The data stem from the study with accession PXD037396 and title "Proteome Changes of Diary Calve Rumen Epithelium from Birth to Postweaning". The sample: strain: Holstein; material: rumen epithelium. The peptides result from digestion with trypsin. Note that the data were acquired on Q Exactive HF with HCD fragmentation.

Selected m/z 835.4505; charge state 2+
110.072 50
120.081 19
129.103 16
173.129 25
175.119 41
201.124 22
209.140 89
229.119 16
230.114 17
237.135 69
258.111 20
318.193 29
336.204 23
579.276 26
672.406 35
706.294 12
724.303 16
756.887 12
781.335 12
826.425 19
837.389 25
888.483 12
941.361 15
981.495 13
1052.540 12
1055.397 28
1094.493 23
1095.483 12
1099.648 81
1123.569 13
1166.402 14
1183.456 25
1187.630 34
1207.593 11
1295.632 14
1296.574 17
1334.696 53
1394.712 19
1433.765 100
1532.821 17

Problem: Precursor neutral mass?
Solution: The neutral mass is 1668.886 Da, from (m/z − 1.00728) × 2.

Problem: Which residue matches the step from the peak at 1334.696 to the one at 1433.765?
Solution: A residue mass of 99.068, that of valine (V), matches the observed gap of 99.069.

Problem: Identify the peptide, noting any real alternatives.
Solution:
  HVVFGEITDGLDVLR | almost certain, 99%

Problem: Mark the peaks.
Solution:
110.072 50 imm H
120.081 19 imm F
129.103 16 unknown
173.129 25 unknown
175.119 41 y(1)
201.124 22 int. LD-CO
209.140 89 a(2)
229.119 16 int. LD
230.114 17 unknown
237.135 69 b(2)
258.111 20 unknown
318.193 29 b(3)-H2O
336.204 23 b(3)
579.276 26 unknown
672.406 35 y(6)
706.294 12 unknown
724.303 16 unknown
756.887 12 unknown
781.335 12 unknown
826.425 19 unknown
837.389 25 unknown
888.483 12 y(8)
941.361 15 unknown
981.495 13 unknown
1052.540 12 unknown
1055.397 28 unknown
1094.493 23 unknown
1095.483 12 unknown
1099.648 81 unknown
1123.569 13 unknown
1166.402 14 unknown
1183.456 25 unknown
1187.630 34 y(11)
1207.593 11 unknown
1295.632 14 unknown
1296.574 17 unknown
1334.696 53 y(12)
1394.712 19 unknown
1433.765 100 y(13)
1532.821 17 unknown